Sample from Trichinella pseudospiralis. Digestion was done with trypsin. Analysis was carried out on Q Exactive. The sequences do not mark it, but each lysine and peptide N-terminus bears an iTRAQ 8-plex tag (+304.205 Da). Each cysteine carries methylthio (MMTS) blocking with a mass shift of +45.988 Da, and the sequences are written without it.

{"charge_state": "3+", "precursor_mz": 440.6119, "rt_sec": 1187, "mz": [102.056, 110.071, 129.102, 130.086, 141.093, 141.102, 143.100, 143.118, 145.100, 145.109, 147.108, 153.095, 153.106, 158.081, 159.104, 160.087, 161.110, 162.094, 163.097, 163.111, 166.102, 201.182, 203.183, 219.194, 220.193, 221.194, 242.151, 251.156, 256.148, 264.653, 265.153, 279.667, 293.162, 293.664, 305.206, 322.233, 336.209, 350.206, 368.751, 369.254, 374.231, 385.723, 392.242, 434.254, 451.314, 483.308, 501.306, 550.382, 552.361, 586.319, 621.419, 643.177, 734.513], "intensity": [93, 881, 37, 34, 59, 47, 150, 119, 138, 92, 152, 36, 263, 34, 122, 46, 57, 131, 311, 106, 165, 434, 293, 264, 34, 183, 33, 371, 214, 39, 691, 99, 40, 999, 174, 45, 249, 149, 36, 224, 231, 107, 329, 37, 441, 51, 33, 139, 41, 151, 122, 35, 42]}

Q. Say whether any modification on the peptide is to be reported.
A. No, there is none to report.

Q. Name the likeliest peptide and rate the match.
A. SHGIAVK
Assignment confidence: almost certain, 99%
Other possibilities: none in contention

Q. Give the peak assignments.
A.
110.071  immonium H
256.148  b2-18^2
265.153  b2^2
293.664  b3^2
350.206  b4^2
385.723  b5^2
392.242  b1
451.314  y1
501.306  a2
550.382  y2
586.319  b3
621.419  y3

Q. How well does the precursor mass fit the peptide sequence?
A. The m/z calculates to 440.6134, so the error is -3.3 ppm.

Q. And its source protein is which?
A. Protein DJ-1 (park7, A0A0V1FB73), residues 156 to 162.